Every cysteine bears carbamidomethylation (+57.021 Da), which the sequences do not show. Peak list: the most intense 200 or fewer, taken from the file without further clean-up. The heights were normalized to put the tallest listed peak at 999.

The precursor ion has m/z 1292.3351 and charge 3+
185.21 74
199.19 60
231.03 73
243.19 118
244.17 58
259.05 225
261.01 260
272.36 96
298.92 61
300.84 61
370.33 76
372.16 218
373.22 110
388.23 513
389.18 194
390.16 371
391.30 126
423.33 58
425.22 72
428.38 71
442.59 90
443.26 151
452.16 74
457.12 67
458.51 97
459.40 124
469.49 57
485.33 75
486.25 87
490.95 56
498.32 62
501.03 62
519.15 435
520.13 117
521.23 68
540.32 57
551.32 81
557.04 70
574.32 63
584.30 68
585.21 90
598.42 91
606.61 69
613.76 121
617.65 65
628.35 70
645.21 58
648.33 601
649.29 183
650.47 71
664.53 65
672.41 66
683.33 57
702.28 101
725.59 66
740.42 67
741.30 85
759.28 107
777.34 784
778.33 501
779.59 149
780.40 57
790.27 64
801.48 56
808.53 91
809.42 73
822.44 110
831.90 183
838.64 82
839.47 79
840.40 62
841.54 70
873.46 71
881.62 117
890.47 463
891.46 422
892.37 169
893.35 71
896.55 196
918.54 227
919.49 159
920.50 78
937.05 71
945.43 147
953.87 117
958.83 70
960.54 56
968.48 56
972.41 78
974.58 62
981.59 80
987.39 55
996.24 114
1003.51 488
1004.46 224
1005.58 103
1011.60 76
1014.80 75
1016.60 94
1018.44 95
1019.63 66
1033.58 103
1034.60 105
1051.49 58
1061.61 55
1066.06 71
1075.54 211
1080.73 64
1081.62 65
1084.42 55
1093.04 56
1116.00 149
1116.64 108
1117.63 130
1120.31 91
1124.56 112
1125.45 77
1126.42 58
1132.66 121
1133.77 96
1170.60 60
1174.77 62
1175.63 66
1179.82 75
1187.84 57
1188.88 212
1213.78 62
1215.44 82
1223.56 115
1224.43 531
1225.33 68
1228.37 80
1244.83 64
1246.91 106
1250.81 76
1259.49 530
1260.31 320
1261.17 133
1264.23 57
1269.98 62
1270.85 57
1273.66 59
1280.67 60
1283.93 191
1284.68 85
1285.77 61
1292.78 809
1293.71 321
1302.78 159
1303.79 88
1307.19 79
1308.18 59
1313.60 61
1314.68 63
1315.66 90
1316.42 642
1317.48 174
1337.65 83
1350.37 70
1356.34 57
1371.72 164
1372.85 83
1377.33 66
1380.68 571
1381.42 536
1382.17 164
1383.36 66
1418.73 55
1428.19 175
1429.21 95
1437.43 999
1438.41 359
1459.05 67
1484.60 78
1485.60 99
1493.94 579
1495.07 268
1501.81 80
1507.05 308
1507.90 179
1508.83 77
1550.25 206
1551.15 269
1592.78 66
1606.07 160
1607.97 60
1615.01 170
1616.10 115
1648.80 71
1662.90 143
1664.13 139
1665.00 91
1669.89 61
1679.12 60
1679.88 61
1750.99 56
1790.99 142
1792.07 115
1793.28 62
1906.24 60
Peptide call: [-17.0265]-QFEMEELILELAAQVLEDKGVGFGLVDSEKDAAVAK - 99%
PTMs: cyclisation to pyroglutamate on the N-terminus
Monoisotopic mass: 3873.9598 Da
Explained intensity: 29%
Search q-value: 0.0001
Observed mass: 3873.983 Da
Residues whose order the peaks leave open: Q1-F2, E3-M4, E10-L11, A13-E17, G20-G22, G24-L25, S28-K30, A32-K36
Marked peaks: 777.34 -> b6 | 648.33 -> b5 | 1380.68 -> y27^2 | 1259.49 -> y25^2 | 388.23 -> b3 or y4 | 778.33 -> b6 M+1 | 1003.51 -> b8 | 890.47 -> b7 | 519.15 -> b4 | 918.54 -> y9 | 259.05 -> b2 | 1004.46 -> b8 M+1 | 1550.25 -> y30^2 | 649.29 -> b5 M+1 | 919.49 -> y9 M+1 | 1302.78 -> y13 | 1662.90 -> y17 | 1790.99 -> y18 | 459.40 -> y5 | 1132.66 -> y11 | 520.13 -> b4 M+1 | 953.87 -> y19^2 | 1223.56 -> y24^2 | 1792.07 -> y18 M+1 | 996.24 -> y29^3 | 1116.64 -> b9 | 759.28 -> b6-H2O | 1033.58 -> y10 | 1133.77 -> y11 M+1 | 1016.60 -> y10-NH3 | 1315.66 -> b24^2 or y26^2 | 1303.79 -> y13 M+1 | 574.32 -> y6 | 1213.78 -> b22^2 | 1679.12 -> y32^2

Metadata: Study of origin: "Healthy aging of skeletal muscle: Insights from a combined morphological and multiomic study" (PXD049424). Biological source: Homo sapiens. Cleavage enzyme: trypsin. Tandem mass spectra were obtained on Orbitrap Fusion Lumos by means of HCD fragmentation. Low-resolution MS/MS; allow 0.5 m/z on fragment masses.